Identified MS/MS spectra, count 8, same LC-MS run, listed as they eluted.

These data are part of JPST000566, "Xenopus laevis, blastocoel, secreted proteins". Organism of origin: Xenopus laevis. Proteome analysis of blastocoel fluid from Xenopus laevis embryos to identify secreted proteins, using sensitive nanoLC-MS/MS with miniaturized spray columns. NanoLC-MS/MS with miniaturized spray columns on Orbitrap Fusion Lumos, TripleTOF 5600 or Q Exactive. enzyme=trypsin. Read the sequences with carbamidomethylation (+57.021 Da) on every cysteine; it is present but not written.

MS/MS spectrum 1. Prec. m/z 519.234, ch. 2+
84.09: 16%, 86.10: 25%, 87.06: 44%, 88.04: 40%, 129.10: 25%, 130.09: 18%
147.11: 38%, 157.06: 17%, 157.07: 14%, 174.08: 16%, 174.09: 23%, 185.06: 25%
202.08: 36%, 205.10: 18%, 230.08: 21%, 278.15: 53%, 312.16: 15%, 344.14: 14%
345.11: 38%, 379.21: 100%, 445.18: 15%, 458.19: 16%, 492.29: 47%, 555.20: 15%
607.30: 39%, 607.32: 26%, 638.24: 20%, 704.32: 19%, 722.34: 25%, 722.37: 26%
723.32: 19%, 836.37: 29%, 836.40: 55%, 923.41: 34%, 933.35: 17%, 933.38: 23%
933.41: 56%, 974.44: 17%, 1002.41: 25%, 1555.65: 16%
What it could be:
#1 NSNDDLTMK, 99%
Monoisotopic mass: 1036.4495 Da
Peak assignments: 87.06 (a1); 129.10 (y1-H2O); 130.09 (y1-NH3); 147.11 (y1); 174.09 (a2); 185.06 (b2-NH3); 202.08 (b2); 230.08 (ND internal); 278.15 (y2); 344.14 (DDL internal); 345.11 (NDD internal); 379.21 (y3); 458.19 (NDDL internal); 492.29 (y4); 607.32 (y5); 704.32 (y6-H2O); 722.34 (y6); 836.37 (y7); 923.41 (y8)

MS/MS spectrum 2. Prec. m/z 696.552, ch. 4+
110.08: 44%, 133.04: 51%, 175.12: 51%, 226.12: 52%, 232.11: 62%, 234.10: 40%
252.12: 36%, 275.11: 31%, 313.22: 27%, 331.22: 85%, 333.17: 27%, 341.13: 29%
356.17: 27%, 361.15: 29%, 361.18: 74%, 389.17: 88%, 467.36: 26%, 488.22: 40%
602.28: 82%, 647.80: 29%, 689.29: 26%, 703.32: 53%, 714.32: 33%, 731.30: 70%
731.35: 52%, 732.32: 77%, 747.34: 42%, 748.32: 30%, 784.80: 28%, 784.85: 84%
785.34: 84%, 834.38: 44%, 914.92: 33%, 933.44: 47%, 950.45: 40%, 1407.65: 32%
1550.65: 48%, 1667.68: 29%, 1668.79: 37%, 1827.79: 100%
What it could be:
#1 GGHHVNEPQCVCNSQESVCGTDRR, 99%
Monoisotopic mass: 2782.1718 Da
Peak assignments: 133.04 (C(cam) immonium); 175.12 (y1); 226.12 (PQ internal); 234.10 (b3-H2O); 252.12 (b3); 313.22 (y2-H2O); 331.22 (y2); 361.18 (a4); 389.17 (b4); 488.22 (b5); 602.28 (b6); 647.80 (y11++); 714.32 (b7-NH3); 731.30 (b7); 747.34 (y6-NH3); 784.85 (y13++); 834.38 (y14++); 933.44 (y8-NH3); 950.45 (y8); 1550.65 (y13-H2O); 1667.68 (y14); 1827.79 (y15)

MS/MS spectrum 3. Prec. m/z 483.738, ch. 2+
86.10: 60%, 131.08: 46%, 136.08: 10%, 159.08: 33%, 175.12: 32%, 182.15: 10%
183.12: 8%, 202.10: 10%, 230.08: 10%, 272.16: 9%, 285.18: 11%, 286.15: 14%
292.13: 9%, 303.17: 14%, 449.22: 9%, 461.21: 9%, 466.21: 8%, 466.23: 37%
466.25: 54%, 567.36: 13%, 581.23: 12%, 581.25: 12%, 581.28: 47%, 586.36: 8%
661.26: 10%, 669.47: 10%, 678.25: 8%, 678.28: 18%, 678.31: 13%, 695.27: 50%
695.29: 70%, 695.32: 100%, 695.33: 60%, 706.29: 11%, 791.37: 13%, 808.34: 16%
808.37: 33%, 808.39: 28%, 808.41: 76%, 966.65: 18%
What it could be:
#1 SALNDYQR, 99%
Monoisotopic mass: 965.4567 Da
Peak assignments: 86.10 (L/I immonium); 131.08 (a2); 136.08 (Y immonium); 159.08 (b2); 175.12 (y1); 230.08 (ND internal); 272.16 (b3); 286.15 (y2-NH3); 303.17 (y2); 449.22 (y3-NH3); 466.23 (y3); 581.28 (y4); 678.28 (y5-NH3); 695.32 (y5); 791.37 (y6-NH3); 808.39 (y6)

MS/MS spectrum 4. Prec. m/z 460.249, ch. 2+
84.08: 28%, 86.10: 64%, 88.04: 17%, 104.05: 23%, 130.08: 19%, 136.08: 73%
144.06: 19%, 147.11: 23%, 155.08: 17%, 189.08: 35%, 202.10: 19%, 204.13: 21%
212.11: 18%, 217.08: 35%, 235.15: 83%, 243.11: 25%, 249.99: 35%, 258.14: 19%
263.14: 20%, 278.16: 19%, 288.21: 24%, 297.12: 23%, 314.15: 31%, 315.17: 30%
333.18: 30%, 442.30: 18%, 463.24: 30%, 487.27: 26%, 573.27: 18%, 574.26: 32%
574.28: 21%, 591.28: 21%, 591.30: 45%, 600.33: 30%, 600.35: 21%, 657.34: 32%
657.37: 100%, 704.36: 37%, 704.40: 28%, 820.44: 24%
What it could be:
#1 VYGPGIEGK, 99%
Monoisotopic mass: 918.4811 Da
Peak assignments: 84.08 (K-NH3 immonium); 86.10 (L/I immonium); 130.08 (y1-NH3); 136.08 (Y immonium); 147.11 (y1); 155.08 (GP internal); 204.13 (y2); 212.11 (GPG internal); 235.15 (a2); 263.14 (b2); 315.17 (y3-H2O); 333.18 (y3); 600.33 (y6); 657.37 (y7); 820.44 (y8)

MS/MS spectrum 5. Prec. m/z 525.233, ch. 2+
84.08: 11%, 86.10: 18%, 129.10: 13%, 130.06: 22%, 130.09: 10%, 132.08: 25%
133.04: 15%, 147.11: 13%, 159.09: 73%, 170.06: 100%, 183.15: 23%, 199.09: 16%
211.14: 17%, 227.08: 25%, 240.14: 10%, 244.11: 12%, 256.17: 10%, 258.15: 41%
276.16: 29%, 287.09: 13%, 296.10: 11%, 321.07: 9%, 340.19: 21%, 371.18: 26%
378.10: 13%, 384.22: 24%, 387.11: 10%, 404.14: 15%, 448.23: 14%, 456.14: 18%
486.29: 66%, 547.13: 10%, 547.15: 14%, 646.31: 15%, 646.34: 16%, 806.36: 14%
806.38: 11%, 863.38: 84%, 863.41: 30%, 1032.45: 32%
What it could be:
#1 WGCCPIEK, 99%
Monoisotopic mass: 1048.4470 Da
Peak assignments: 84.08 (K-NH3 immonium); 86.10 (L/I immonium); 129.10 (y1-H2O); 130.09 (y1-NH3); 133.04 (C(cam) immonium); 147.11 (y1); 159.09 (W immonium); 183.15 (PI-CO internal); 211.14 (PI internal); 244.11 (b2); 258.15 (y2-H2O); 276.16 (y2); 321.07 (CC internal); 340.19 (PIE internal); 371.18 (CPI internal); 378.10 (GCC internal); 404.14 (b3); 486.29 (y4); 806.36 (y6); 863.38 (y7)

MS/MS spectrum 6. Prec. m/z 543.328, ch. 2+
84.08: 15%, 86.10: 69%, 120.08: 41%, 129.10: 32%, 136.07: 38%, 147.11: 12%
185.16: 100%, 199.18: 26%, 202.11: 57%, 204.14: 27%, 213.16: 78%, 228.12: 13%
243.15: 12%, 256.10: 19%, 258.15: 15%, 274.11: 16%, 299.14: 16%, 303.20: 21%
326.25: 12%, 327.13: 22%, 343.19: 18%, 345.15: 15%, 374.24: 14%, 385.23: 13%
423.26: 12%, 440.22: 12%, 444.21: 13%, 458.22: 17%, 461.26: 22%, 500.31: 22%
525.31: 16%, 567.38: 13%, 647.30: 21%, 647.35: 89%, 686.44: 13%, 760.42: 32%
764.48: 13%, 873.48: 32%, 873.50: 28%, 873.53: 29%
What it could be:
#1 VLLNGQSARK, 90%
Monoisotopic mass: 1084.6353 Da
Peak assignments: 84.08 (K-NH3 immonium); 86.10 (L/I immonium); 129.10 (y1-H2O); 147.11 (y1); 185.16 (a2); 213.16 (b2); 326.25 (b3); 374.24 (y3); 423.26 (b4-NH3); 461.26 (b9-H2O++); 760.42 (y7); 873.48 (y8)

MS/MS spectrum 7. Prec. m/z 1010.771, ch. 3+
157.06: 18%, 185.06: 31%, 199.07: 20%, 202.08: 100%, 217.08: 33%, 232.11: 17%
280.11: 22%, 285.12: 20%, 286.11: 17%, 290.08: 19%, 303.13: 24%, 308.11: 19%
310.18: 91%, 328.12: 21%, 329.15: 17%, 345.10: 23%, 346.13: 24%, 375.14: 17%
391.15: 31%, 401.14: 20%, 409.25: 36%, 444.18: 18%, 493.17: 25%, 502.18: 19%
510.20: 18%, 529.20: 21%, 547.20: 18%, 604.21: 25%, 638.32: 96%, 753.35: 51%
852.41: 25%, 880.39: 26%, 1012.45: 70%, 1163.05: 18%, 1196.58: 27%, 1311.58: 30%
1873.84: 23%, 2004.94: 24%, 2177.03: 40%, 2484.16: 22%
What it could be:
#1 SNTDECFTAIQEDHADAICVDGGDVYK, 99%
Monoisotopic mass: 3029.2655 Da
Peak assignments: 185.06 (b2-NH3); 199.07 (TD-H2O internal); 202.08 (b2); 217.08 (TD internal); 280.11 (CF-CO internal); 285.12 (b3-H2O); 286.11 (b3-NH3); 290.08 (EC internal); 303.13 (b3); 308.11 (CF internal); 310.18 (y2); 328.12 (TDE-H2O internal); 329.15 (VDGG internal); 345.10 (DGGD internal); 346.13 (TDE internal); 375.14 (CVD internal); 401.14 (b4-NH3); 409.25 (y3); 510.20 (QEDH internal); 529.20 (b5-H2O); 547.20 (b5); 638.32 (y6); 753.35 (y7); 852.41 (y8); 1012.45 (y9); 1196.58 (y11); 1311.58 (y12); 1873.84 (y17-H2O); 2004.94 (y18); 2177.03 (y20); 2484.16 (y22)

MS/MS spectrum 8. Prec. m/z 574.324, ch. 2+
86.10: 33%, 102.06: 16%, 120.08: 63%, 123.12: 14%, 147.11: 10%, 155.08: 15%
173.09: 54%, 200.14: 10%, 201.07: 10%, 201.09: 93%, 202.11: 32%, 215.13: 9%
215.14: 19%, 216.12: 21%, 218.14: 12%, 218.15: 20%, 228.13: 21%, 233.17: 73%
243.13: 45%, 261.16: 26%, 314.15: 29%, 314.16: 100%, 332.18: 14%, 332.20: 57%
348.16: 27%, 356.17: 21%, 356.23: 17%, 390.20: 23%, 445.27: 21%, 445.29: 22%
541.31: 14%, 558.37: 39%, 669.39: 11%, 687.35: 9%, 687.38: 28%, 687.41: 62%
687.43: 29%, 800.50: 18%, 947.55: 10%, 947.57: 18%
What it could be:
#1 AEFIEIINAK, 99%
Monoisotopic mass: 1146.6285 Da
Peak assignments: 86.10 (L/I immonium); 102.06 (E immonium); 120.08 (F immonium); 147.11 (y1); 173.09 (a2); 200.14 (y2-H2O); 201.09 (b2); 215.14 (IE-CO internal); 218.15 (y2); 233.17 (FI-CO internal); 243.13 (IE internal); 261.16 (FI internal); 332.20 (y3); 348.16 (b3); 390.20 (EFI internal); 445.27 (y4); 558.37 (y5); 669.39 (y6-H2O); 687.41 (y6); 800.50 (y7); 947.55 (y8)